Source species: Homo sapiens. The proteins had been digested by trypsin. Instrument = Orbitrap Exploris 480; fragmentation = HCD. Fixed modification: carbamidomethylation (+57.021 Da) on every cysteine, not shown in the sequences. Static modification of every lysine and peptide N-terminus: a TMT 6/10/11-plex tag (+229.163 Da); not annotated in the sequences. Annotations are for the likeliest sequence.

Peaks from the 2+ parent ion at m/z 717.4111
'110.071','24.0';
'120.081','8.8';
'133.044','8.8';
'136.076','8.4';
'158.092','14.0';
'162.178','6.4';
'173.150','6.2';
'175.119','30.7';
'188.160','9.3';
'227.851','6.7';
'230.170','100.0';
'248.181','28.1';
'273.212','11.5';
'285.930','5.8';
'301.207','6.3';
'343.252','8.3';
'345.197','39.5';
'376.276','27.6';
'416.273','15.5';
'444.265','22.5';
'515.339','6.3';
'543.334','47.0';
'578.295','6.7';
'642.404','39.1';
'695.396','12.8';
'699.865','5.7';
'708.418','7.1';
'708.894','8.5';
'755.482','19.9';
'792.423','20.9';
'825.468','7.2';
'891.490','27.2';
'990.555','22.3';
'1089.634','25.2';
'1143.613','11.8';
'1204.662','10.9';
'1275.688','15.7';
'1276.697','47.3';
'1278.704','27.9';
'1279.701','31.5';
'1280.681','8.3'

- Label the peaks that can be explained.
  158.09 y1-NH3, 175.12 y1, 230.17 cleaved tag, 345.20 b1, 416.27 a2, 444.27 b2, 515.34 a3, 543.33 b3, 578.30 y5, 642.40 b4, 708.89 prec-NH3 2+, 755.48 b5, 792.42 y7, 891.49 y8, 990.56 y9, 1089.63 y10

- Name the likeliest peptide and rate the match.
  DVVVLTSSQTR, probability 99%

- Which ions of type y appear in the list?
  y1, y5, y7, y8, y9 and y10.

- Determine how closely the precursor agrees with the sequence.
  Compared with the calculated m/z (717.4117), the error amounts to -0.8 ppm.